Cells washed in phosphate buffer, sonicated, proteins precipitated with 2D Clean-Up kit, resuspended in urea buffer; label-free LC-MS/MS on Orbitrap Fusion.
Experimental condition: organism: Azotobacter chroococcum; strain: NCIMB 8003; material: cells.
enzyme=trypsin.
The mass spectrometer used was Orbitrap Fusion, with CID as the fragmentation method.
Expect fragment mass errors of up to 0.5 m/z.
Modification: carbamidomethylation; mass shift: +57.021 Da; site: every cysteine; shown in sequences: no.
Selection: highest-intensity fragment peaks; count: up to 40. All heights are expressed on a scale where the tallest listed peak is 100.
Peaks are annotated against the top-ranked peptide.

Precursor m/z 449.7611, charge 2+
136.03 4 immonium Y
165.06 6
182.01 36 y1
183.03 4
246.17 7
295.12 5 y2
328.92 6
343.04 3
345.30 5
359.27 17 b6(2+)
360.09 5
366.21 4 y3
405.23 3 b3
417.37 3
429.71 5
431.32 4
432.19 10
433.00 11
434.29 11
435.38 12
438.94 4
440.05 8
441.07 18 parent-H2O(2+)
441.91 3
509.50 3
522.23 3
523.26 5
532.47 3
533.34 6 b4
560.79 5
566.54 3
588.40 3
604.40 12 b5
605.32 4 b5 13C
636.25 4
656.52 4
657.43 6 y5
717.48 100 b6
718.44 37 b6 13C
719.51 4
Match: KLYQALY
Match confidence: 0.85
Other candidates: KLYQAIY 0.15
The I/L forms fit the peaks equally well.
Calculated monoisotopic mass: 897.4960 Da
Cleavages seen: 5 of 6
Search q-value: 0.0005